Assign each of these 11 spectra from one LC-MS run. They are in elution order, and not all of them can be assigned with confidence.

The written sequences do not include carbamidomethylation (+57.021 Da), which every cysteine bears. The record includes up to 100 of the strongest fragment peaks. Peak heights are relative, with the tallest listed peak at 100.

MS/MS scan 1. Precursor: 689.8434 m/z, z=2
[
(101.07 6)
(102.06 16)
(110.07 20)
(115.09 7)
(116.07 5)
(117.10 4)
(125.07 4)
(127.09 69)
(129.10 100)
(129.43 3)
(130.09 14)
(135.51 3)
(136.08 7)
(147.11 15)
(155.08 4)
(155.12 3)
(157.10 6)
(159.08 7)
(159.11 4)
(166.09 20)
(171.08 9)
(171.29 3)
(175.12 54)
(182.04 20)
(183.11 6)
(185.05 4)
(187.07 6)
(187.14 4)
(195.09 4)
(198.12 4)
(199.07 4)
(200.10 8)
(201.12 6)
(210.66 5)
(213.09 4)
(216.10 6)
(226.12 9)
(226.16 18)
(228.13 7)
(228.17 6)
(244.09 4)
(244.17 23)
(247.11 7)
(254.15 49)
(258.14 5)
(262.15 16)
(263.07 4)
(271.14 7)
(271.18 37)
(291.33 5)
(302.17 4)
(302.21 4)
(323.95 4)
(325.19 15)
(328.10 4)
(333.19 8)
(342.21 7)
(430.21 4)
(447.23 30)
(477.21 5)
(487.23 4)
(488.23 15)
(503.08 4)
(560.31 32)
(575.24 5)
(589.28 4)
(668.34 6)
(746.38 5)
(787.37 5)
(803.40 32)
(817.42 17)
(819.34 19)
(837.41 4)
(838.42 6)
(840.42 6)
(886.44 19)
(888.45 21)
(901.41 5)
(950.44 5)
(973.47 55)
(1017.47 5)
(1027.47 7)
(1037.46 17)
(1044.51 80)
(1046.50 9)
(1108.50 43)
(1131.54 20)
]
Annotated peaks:
y1 +R 175.12
y2 +S 262.15
y3 +A 333.19
y4 +N 447.23
y5 +I 560.31
y7 +NE 803.40
y8 +M[Oxidation] 950.44
y10 +AS 1108.50
b2 +[Carbamyl]-VK 271.18
b3 +A 342.21
b9 1046.50
y8-CH4SO 886.44
y9-CH4SO 973.47
y10-CH4SO 1044.51
b2-NH3 254.15
b3-NH3 325.19
a1 115.09
imm(E) 102.06
Shortlist:
1. [Carbamyl]-VKASM[Oxidation]NEINASR	45%
2. VK[Carbamyl]ASM[Oxidation]NEINASR	45%
From protein: Band 7 domain-containing protein (PTTT1_LOCUS55582, A0A8J9XDT1); Position in protein: 164-175; Protein's organism: Phaeodactylum tricornutum; Observed mass: 1377.672 Da

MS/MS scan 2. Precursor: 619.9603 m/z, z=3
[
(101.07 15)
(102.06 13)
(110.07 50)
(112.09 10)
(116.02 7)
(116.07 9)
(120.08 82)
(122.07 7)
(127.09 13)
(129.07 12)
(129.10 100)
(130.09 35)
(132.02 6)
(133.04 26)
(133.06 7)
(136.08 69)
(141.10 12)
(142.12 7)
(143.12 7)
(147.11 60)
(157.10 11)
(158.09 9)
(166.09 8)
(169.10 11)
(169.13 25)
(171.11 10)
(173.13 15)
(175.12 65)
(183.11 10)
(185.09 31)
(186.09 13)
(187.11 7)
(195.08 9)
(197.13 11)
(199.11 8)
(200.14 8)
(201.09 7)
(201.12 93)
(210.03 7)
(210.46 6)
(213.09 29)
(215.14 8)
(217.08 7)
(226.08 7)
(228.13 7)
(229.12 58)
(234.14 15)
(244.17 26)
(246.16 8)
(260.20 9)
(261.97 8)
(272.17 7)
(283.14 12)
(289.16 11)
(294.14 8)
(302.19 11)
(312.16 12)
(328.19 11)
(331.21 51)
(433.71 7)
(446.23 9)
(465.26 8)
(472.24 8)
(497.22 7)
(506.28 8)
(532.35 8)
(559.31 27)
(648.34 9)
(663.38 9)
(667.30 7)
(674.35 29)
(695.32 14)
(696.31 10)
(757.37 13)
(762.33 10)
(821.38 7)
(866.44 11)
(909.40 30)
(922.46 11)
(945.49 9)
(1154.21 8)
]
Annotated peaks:
y1 +R 175.12
y3 +GV 331.21
y4 +D 446.23
y5 +L 559.31
y6 +D 674.35
y7 +M[Oxidation] 821.38
b2 +TP 199.11
b5++ +LHQ 289.16
b6 +A 648.34
y1-NH3 158.09
y12-NH3++ 696.31
a2 171.11
imm(Q) 101.07
imm(E) 102.06
imm(H) 110.07
imm(R-NH3) 112.09
imm(C(cam)) 133.04
Shortlist:
1. TPLHQAVCEM[Oxidation]DLDGVR at M+1	99%
Bond coverage: 9 of 15; From protein: histone deacetylase (PHATRDRAFT_45431, B7FXN5); Position in protein: 462-477; Protein's organism: Phaeodactylum tricornutum; Observed mass: 1856.859 Da (M+1 peak)

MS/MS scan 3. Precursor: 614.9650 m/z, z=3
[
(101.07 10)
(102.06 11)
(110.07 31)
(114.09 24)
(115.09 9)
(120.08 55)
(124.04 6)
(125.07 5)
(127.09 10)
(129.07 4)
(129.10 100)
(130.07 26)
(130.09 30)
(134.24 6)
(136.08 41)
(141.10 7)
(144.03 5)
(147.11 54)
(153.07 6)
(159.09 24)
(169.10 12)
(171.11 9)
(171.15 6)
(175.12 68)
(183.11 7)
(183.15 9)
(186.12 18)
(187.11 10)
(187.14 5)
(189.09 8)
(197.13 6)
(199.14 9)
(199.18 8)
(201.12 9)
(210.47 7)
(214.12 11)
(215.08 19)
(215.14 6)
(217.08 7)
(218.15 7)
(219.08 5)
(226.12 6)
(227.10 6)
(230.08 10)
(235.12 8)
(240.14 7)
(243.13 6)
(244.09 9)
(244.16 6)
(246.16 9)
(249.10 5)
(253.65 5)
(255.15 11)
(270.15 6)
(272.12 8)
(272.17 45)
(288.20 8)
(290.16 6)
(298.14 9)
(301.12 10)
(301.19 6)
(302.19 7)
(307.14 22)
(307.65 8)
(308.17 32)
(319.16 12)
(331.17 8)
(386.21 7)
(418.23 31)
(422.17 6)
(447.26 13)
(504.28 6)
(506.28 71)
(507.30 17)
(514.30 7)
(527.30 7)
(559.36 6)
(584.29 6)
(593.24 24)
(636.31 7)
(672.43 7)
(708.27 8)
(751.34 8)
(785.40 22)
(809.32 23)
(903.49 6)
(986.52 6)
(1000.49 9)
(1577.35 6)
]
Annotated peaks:
y1 +K 147.11
y2 +C 307.14
y3 +D 422.17
y5 +GN 593.24
y6 +D 708.27
y7 +T 809.32
b2 +GI 171.11
b3 +H 308.17
y1-H2O 129.10
y1-NH3 130.09
b3-H2O 290.16
imm(H) 110.07
Shortlist:
1. GIHPIVDSTLTDGNDCK at M+1	99%
Bond coverage: 8 of 16; From protein: Pyruvate kinase (PK6, B7GBB9); Position in protein: 501-517; Protein's organism: Phaeodactylum tricornutum; Observed mass: 1841.873 Da (M+1 peak)

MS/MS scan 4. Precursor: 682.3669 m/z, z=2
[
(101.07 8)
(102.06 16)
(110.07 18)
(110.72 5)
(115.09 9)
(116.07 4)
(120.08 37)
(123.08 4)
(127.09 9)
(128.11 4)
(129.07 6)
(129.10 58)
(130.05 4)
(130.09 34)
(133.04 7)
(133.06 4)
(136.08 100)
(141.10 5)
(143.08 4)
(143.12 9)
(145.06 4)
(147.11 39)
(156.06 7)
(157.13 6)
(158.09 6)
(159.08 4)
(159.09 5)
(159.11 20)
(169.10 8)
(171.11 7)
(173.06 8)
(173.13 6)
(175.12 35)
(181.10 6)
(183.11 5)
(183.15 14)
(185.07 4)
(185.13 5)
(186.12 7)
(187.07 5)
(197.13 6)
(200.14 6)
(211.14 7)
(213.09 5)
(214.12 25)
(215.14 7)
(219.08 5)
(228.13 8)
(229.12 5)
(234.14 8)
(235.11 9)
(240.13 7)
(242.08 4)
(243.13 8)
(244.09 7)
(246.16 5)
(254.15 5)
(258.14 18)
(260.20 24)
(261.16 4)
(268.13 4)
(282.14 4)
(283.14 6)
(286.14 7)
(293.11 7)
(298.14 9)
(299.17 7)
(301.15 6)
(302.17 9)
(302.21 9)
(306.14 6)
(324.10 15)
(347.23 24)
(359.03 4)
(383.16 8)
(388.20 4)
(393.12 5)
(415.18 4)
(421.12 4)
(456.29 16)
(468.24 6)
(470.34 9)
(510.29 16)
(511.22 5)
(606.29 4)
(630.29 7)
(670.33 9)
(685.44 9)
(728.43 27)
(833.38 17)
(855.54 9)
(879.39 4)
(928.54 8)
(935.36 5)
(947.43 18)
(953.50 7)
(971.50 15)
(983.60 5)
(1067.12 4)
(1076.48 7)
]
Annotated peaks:
y1 +K 147.11
y2 +L 260.20
y4 +PI 470.34
y8 728.43
y10 +SI 928.54
b2 +AA 143.08
b3 +Y 306.14
y1-H2O 129.10
y1-NH3 130.09
a2 115.09
int(IGG) 228.13
int(SIG-H2O) 240.13
int(SIG) 258.14
imm(E) 102.06
imm(Y) 136.08
Shortlist:
1. AAYESIGGGSPILK at M+1	99%
Bond coverage: 7 of 13; From protein: Ferrochelatase (PHATRDRAFT_45357, B7FXE4); Position in protein: 144-157; Protein's organism: Phaeodactylum tricornutum; Observed mass: 1362.719 Da (M+1 peak)

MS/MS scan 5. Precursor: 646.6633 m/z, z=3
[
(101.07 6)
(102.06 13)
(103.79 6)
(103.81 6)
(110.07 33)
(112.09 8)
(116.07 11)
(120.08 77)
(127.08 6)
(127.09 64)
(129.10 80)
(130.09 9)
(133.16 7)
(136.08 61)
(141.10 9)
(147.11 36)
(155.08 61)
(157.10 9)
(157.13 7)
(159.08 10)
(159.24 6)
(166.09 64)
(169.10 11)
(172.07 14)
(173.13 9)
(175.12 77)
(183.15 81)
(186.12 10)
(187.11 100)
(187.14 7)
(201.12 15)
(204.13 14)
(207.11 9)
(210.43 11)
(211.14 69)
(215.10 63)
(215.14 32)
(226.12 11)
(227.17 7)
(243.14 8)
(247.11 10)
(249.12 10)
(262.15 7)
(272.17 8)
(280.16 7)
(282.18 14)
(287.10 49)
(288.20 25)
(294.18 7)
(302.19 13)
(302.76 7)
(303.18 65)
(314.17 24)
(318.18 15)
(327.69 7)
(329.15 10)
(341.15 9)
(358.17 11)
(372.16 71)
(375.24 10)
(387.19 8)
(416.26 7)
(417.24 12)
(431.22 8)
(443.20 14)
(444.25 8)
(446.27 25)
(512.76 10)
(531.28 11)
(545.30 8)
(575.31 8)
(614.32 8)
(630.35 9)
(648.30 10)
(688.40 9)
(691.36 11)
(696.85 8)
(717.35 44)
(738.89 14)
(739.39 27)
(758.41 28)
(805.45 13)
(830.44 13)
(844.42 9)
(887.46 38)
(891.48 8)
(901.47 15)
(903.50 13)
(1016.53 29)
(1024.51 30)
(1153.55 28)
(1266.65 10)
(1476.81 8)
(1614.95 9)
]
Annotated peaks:
y1 +R 175.12
y2 +Q 303.18
y3 +L 416.26
y4 +E 545.30
y6 +NV 758.41
y7 +E 887.46
y8 +H 1024.51
y8++ 512.76
y9 +E 1153.55
y10 +I 1266.65
y12++ +PL 738.89
b2 +DV 215.10
b3 +V 314.17
b12++ 696.85
b4-H2O 443.20
a2 187.11
imm(Q) 101.07
imm(E) 102.06
imm(H) 110.07
imm(R-NH3) 112.09
y12++ isotope 739.39
Shortlist:
1. DVVM[Oxidation]PLIEHENVELQR at M+1	99%
Bond coverage: 12 of 15; From protein: ATPase V1 complex subunit H C-terminal domain-containing protein (PTTT1_LOCUS31193, A0A8J9SQ43); Position in protein: 87-102; Protein's organism: Phaeodactylum tricornutum; Observed mass: 1936.968 Da (M+1 peak)

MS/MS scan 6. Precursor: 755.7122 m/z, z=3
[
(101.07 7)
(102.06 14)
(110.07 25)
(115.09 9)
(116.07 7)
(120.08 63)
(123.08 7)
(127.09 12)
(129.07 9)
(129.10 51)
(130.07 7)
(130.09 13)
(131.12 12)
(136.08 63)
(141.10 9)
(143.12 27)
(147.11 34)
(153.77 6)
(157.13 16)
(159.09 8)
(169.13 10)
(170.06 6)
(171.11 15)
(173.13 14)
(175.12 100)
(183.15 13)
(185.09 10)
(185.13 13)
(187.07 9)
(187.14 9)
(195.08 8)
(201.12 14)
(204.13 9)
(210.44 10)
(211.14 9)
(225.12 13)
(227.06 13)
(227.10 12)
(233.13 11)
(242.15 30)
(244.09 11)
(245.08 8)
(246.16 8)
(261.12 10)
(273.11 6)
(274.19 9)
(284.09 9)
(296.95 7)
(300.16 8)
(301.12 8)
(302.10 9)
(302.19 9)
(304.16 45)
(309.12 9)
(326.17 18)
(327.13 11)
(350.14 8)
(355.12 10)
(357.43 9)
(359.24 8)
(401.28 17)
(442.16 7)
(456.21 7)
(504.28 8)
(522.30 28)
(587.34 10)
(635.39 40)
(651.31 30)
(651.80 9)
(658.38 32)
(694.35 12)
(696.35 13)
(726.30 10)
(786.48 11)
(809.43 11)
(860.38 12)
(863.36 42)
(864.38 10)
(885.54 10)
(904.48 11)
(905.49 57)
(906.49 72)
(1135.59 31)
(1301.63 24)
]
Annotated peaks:
y1 +R 175.12
y3 +IL 401.28
y5 +AD 587.34
y6 +A 658.38
y7 +K 786.48
y8 +V 885.54
b2 +LQ 242.15
b2-NH3 225.12
imm(Q) 101.07
imm(E) 102.06
Shortlist:
1. LQM[Oxidation]ETLATDDEDVKAADILR at M+2	90%
Bond coverage: 7 of 19; From protein: Ribosomal protein L9 domain-containing protein (PHATRDRAFT_36420, B7G1A9); Position in protein: 96-115; Protein's organism: Phaeodactylum tricornutum; Observed mass: 2264.115 Da (M+2 peak)

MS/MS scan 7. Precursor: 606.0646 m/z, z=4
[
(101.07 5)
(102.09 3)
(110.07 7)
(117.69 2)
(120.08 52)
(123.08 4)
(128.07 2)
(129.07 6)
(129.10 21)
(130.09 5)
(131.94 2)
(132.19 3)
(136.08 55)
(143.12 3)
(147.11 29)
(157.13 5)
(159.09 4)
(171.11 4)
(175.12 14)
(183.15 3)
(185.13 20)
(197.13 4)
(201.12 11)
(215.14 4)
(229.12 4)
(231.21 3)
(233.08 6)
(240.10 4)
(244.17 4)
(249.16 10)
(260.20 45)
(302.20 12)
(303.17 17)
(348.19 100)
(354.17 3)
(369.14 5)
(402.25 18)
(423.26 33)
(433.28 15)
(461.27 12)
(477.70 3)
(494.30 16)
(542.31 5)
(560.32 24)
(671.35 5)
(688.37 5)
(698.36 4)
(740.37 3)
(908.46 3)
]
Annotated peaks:
y1 +R 175.12
y4 +GLG 402.25
y6 +GT 560.32
y7 +Q 688.37
y6-H2O 542.31
y7-NH3 671.35
b2-NH3 240.10
b3-NH3 369.14
b12-H2O++ 698.36
a1 101.07
imm(H) 110.07
imm(F) 120.08
Shortlist:
1. QQEELVLDHLHATAFQGTGLGR at M+1	60%
Observed mass: 2420.229 Da (M+1 peak)

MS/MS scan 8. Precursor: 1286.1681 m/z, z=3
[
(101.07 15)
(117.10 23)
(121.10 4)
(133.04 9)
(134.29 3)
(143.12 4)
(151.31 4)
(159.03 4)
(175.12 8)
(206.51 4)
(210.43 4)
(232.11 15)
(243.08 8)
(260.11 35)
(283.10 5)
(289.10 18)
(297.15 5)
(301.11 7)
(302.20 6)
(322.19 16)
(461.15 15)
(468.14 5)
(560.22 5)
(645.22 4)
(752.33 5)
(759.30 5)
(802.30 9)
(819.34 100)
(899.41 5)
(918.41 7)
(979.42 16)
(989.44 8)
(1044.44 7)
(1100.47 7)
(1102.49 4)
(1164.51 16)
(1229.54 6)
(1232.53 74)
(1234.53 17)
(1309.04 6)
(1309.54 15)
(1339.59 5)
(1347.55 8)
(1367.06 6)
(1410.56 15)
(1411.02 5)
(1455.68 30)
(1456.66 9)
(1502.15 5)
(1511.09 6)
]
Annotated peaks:
y1 +R 175.12
y8 819.34
y9 +V 918.41
y10 +A 989.44
y13 +GGE 1232.53
y14 +D 1347.55
y15++ +R 752.33
y17++ +FF 899.41
y18++ +C 979.42
y20++ +LE 1100.47
y22++ +GA 1164.51
y24++ +CE 1309.04
b2 +VC 260.11
b5 +QGD 560.22
y8-NH3 802.30
a2 232.11
int(CQ) 289.10
int(QGD) 301.11
int(CQGD) 461.15
imm(Q) 101.07
imm(C(cam)) 133.04
y24++ isotope 1309.54
Shortlist:
1. VCQGDCDSNSDCEGALECFFRDGGEAVPGCSGGER at M+2	75%
2. VCQGDCDSN[Deamidated]SDCEGALECFFRDGGEAVPGCSGGER at M+1	10%
Observed mass: 3855.482 Da (M+2 peak)

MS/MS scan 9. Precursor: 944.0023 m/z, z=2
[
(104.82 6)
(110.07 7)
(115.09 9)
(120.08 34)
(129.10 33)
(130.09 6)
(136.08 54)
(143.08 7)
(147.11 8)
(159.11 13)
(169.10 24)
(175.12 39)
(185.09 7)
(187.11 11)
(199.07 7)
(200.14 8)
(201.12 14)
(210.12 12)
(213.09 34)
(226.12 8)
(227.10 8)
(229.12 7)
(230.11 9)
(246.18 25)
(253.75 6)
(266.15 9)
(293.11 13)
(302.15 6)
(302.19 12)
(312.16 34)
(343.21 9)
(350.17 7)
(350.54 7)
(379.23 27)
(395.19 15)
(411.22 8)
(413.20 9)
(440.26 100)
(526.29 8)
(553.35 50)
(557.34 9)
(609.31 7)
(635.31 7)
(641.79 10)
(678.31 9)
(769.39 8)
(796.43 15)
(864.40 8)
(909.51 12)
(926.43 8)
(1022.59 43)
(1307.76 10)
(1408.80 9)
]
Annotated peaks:
y1 +R 175.12
y3 +PA 343.21
y4 +P 440.26
y5 +I 553.35
y7 +QD 796.43
y8 +I 909.51
y9 +L 1022.59
b2 +SV 187.11
b3 +Y 350.17
b8 864.40
b2-H2O 169.10
a2 159.11
int(DI-CO) 201.12
int(DI) 229.12
int(PPA) 266.15
int(YE) 293.11
int(IPPA) 379.23
imm(Y) 136.08
Shortlist:
1. SVYETGNILIQDIPPAR at M+1	98%
Bond coverage: 9 of 16; From protein: Uncharacterized protein (PHATRDRAFT_bd1699, B7S470); Position in protein: 330-346; Protein's organism: Phaeodactylum tricornutum; Observed mass: 1885.990 Da (M+1 peak)

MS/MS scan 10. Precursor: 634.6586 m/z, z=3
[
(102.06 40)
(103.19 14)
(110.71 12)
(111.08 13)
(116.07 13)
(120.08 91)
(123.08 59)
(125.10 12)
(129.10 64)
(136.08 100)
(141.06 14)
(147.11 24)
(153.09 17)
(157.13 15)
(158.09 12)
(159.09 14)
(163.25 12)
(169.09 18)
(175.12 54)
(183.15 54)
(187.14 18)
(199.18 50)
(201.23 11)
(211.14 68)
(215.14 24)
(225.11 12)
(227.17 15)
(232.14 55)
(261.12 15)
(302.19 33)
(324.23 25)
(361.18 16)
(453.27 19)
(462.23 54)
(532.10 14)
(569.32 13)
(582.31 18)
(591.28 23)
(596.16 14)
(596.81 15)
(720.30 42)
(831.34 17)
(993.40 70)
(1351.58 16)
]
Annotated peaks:
y1 +R 175.12
y2 +G 232.14
y3 +E 361.18
y4 +T 462.23
y5 +E 591.28
y6 +E 720.30
y9 +GSE 993.40
b2 +IL 227.17
b3 +P 324.23
y1-NH3 158.09
y7-H2O 831.34
a2 199.18
int(PLLE) 453.27
int(PLLEE) 582.31
imm(E) 102.06
Shortlist:
1. ILPLLEEVGSEEETEGR at M+2	99%
Bond coverage: 9 of 16; From protein: Uncharacterized protein (PTTT1_LOCUS11823, A0A8J9S2T8); Position in protein: 30-46; Protein's organism: Phaeodactylum tricornutum; Observed mass: 1900.954 Da (M+2 peak)

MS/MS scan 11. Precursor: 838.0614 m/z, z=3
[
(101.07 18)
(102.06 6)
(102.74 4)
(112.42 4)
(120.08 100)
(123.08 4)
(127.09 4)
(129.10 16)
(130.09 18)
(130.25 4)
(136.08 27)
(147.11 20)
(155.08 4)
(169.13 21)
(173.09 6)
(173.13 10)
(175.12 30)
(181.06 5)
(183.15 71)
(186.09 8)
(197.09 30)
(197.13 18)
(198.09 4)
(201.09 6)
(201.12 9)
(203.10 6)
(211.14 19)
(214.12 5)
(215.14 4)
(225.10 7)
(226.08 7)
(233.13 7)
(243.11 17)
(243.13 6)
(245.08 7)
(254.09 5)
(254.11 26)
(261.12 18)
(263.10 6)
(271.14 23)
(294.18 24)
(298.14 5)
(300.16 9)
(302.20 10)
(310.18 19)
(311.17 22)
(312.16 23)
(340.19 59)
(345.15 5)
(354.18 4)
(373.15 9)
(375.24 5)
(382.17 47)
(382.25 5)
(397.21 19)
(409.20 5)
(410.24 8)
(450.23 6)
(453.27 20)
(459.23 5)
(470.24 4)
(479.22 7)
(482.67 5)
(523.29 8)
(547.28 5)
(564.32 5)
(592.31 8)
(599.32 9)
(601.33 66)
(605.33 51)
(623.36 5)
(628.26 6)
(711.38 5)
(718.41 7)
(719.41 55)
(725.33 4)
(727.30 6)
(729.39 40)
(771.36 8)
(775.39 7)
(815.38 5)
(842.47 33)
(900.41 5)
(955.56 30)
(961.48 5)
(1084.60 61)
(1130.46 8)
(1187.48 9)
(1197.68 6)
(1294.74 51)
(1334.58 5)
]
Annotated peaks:
y1 +K 147.11
y2 +F 294.18
y3 +D 409.20
y5 +PV 605.33
y6 +I 718.41
b5 599.32
b5++ 300.16
b7 +GD 771.36
b8 +E 900.41
b10 +DD 1130.46
b11 +G 1187.48
y1-H2O 129.10
y1-NH3 130.09
b2-NH3++ 120.08
imm(E) 102.06
y6 isotope 719.41
Shortlist:
1. VRDLDGDEDDGFDETLIPVDFK at M+2	90%
Bond coverage: 10 of 21; From protein: Metacaspase (PHATRDRAFT_48151, B7G659); Position in protein: 260-281; Protein's organism: Phaeodactylum tricornutum; Observed mass: 2511.162 Da (M+2 peak)

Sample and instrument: The biological material was derived from Phaeodactylum tricornutum. Experimental condition: strain: Pt1 CCMP2561; material: cells; time: 7 days. Proteolytic enzyme: trypsin. MS2 spectra: HCD, acquired on Q Exactive HF.